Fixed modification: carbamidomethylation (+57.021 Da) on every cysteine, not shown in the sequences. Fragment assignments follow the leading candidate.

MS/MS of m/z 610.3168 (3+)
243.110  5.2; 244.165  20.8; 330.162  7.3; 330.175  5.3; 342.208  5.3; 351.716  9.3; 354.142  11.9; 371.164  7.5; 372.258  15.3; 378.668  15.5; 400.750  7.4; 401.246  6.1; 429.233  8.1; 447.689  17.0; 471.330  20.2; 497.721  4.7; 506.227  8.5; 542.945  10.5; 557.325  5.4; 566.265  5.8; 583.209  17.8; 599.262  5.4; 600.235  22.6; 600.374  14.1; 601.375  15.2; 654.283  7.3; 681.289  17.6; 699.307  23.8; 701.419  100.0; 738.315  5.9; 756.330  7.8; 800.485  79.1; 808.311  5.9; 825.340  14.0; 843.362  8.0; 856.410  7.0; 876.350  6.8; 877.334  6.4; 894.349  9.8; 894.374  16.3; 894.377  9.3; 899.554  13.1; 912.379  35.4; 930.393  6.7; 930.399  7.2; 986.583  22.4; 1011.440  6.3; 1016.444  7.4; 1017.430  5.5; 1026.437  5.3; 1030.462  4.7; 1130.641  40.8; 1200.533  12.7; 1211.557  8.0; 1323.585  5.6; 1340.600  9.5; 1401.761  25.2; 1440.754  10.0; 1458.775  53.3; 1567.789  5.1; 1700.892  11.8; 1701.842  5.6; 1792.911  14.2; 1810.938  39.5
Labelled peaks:
244.165: y_2
372.258: y_3
471.330: y_4
600.374: y_5
701.419: y_6
800.485: y_7
400.750: y_7^2
899.554: y_8
986.583: y_9
1130.641: y_11
1401.761: y_14
1458.775: y_15
1700.892: y_18
243.110: b_3
371.164: b_4
600.235: b_7
699.307: b_8
756.330: b_9
843.362: b_10
930.393: b_11
342.208: y_6-H2O^2
1440.754: y_15-H2O
354.142: b_4-NH3
583.209: b_7-NH3
681.289: b_8-H2O
738.315: b_9-H2O
825.340: b_10-H2O
912.379: b_11-H2O
1011.440: b_12-H2O
1211.557: b_14-H2O
1340.600: b_15-H2O
1567.789: b_17-H2O
429.233: internal-VVTE
Putative peptide: QGGQGN[Deamidated]GVGSSVVTEVKPK
Confidence: 95%
Modifications: deamidation on N6; Monoisotopic mass: 1827.9327 Da; Error: -2.2 ppm; Matched intensity: 69%; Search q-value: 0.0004; Precursor neutral mass: 1827.929 Da; Stretches of unproven order: N6-G7, P18-K19

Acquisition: Taxonomy: Caulobacter vibrioides NA1000. Periplasmic/OM extraction with Zwittergent, FASP digestion with trypsin or trypsin/Glu-C, nanoElute C18 column, timsTOF Pro PASEF, Mascot search. Recorded for this sample: strain: NA1000; medium: PYE. Digestion of the proteins employed trypsin. Instrument: timsTOF Pro.